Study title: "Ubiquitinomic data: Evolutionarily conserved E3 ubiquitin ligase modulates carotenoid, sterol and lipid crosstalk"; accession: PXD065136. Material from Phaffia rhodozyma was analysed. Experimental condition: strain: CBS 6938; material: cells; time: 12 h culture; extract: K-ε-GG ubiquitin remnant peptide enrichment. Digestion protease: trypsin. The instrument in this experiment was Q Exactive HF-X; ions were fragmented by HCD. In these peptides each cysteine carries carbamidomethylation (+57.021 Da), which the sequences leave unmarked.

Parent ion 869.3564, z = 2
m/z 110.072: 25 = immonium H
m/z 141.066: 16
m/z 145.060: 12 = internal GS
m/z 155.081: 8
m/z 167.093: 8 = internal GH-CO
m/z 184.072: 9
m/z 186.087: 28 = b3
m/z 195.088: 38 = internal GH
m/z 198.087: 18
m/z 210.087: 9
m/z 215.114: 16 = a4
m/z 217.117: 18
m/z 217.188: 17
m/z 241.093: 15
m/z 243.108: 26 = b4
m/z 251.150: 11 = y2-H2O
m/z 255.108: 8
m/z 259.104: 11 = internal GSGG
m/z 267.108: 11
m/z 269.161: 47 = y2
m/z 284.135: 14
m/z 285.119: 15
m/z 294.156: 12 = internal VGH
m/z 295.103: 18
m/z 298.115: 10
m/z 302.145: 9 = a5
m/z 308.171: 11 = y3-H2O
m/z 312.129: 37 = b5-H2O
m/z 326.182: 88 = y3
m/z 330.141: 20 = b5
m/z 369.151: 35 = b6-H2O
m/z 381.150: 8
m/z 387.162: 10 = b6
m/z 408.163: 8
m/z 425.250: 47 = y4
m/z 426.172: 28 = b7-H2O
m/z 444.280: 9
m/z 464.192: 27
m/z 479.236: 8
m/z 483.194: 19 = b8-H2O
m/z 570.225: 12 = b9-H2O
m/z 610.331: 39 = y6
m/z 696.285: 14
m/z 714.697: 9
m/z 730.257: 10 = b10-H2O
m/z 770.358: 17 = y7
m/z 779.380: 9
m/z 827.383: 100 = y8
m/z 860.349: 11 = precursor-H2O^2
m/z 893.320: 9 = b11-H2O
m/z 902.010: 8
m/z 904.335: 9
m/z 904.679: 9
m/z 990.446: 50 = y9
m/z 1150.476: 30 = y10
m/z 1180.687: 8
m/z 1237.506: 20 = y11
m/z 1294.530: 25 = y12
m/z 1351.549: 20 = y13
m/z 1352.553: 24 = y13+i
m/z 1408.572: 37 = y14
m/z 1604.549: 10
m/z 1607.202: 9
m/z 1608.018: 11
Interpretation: GGAGSGGGSCYGCGQVGHL
How sure: almost certain
Next best: n/a
Formula: C68H104N24O26S2 | Theoretical neutral mass: 1736.6995 Da | Explained intensity: 73% | Bonds covered: 14 of 18 | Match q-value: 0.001 | From protein: Zinc knuckle domain protein (A0A0F7SHP6) | Order not shown by the fragments: G1-A3, G14-Q15, H18-L19